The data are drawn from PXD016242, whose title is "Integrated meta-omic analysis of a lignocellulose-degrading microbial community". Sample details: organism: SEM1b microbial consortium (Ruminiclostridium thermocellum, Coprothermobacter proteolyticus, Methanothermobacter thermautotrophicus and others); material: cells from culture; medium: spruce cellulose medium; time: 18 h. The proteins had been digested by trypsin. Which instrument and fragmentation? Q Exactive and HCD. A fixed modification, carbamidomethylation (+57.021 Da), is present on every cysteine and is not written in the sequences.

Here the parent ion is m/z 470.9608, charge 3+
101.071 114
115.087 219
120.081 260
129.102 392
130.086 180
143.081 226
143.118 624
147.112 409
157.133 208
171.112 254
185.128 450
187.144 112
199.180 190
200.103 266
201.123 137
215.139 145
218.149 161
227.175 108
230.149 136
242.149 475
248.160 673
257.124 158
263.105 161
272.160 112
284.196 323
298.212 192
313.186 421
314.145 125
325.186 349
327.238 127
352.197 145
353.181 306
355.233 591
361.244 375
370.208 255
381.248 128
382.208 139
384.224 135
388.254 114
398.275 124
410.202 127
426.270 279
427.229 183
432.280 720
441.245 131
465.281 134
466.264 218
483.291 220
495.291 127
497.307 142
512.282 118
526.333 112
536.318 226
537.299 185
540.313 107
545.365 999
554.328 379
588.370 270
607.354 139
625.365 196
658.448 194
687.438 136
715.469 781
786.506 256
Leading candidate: QAGILAAAGIIALTK
How sure: 99%
Mods: none; Molecular formula: C64H115N17O18; Calculated monoisotopic mass: 1409.8606 Da; Cleavages seen: 13 of 14; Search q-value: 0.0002; From protein: Serine hydroxymethyltransferase (glyA1, B5Y6Y3); Organism: Coprothermobacter proteolyticus; Stretches of unproven order: Q1-A2
Assigned peaks: 147.112 [y1] | 248.160 [y2] | 361.244 [y3] | 432.280 [y4] | 545.365 [y5] | 658.448 [y6] | 715.469 [y7] | 786.506 [y8] | 200.103 [b2] | 257.124 [b3] | 370.208 [b4] | 483.291 [b5] | 554.328 [b6] | 625.365 [b7] | 129.102 [y1-H2O] | 130.086 [y1-NH3] | 230.149 [y2-H2O] | 352.197 [b4-H2O] | 353.181 [b4-NH3] | 466.264 [b5-NH3] | 536.318 [b6-H2O] | 537.299 [b6-NH3] | 607.354 [b7-H2O] | 101.071 [a1] | 526.333 [a6] | 465.281 [prec-NH3+++] | 115.087 [AA-CO internal] | 143.081 [AA internal] | 143.118 [GI-CO internal] | 157.133 [LA-CO internal] | 171.112 [GI internal] | 185.128 [LA internal] | 187.144 [LT-CO internal] | 199.180 [IL-CO internal] | 215.139 [LT internal] | 227.175 [IL internal] | 242.149 [AGI internal] | 284.196 [GIL internal] | 298.212 [ILA internal] | 313.186 [AAGI internal] | 355.233 [AGIL internal]